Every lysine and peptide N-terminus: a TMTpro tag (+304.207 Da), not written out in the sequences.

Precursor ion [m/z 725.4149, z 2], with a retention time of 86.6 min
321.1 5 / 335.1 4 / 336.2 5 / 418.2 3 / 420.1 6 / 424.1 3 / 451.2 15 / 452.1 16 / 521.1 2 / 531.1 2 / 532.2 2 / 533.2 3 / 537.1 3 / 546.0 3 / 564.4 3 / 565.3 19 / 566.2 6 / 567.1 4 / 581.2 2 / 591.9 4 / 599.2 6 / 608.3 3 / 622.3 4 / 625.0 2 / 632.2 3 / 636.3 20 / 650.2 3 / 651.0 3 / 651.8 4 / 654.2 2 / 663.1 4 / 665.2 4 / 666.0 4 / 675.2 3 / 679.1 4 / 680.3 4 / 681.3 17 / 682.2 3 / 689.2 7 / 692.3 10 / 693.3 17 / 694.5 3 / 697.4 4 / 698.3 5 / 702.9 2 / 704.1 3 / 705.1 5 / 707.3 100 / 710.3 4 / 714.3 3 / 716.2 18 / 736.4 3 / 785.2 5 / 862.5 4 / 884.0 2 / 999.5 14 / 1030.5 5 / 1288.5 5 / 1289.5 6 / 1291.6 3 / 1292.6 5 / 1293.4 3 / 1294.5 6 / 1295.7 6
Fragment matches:
- prec-H2O++, 716.2
- y1+, 451.2
- b6+, 999.5
- b1+, 420.1
- y2+, 566.2
- y6+, 1030.5
- b4+, 785.2
- y3+, 665.2
- y4+, 736.4
- b3+, 714.3
First choice: DFFAVDK, probability 0.90
Formula: C56[13C]14H106N10[15N]4O18
Calculated mass: 1448.8161 Da
Precursor error: -0.6 ppm
Taxon: Homo sapiens
Observed mass: 1448.815 Da
Residues the ladder does not order: none

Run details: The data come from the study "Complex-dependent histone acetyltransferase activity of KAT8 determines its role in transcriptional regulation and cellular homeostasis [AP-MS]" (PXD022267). The sample was obtained from Homo sapiens. Sample conditions: strain: THP-1; material: cells, anti-FLAG immunoprecipitate; treatment: anti-FLAG pull-down; mixed bait: parental, FLAG-KANSL2, FLAG-KANSL3, FLAG-KAT8. Digestion enzyme: trypsin. Data were collected with CID fragmentation on Orbitrap Fusion Lumos. Low-resolution MS/MS; allow 0.5 m/z on fragment masses.